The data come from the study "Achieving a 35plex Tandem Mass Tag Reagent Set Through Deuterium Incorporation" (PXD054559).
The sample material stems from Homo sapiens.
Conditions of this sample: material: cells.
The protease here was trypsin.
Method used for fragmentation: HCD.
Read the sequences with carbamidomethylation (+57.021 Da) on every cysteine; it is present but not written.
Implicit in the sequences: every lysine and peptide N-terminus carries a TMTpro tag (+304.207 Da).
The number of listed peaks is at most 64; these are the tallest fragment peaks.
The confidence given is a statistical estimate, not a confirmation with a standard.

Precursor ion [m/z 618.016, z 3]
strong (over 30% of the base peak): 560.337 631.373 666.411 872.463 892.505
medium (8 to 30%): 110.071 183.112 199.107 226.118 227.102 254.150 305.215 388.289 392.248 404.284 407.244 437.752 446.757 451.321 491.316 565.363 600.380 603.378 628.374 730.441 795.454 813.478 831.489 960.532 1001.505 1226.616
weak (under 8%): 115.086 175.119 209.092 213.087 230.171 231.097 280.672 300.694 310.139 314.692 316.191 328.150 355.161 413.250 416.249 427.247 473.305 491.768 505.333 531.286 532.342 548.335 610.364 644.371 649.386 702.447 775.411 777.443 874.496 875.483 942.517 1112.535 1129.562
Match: SPAAVTEPETNK (99%)
Cleavages seen: 10 of 11; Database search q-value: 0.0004; From protein: Katanin p60 ATPase-containing subunit A1 (KATNA1, O75449); Protein positions: 170-181; Species: Homo sapiens; Neutral mass: 1851.026 Da; Order not shown by the fragments: P2-A3
Peak annotations: b4 631.373, b3 560.337, y3 666.411, y5 892.505, b1 392.248, b5 730.441, internal EP 227.102, y2 565.363, y1 451.321, internal EP-CO 199.107, y5²⁺ 446.757, y4 795.454, b7 960.532, tag ion 305.215, b6-H2O 813.478, y5-H2O²⁺ 437.752, b6 831.489, a4 603.378, internal TEP 328.150, internal TE-H2O 213.087, a5 702.447, a3 532.342, y4-H2O 777.443, internal EP-H2O 209.092, internal TE 231.097, y5-H2O 874.496, y5-NH3 875.483, y2-NH3 548.335, b7-H2O 942.517, internal TEP-H2O 310.139, y3-NH3 649.386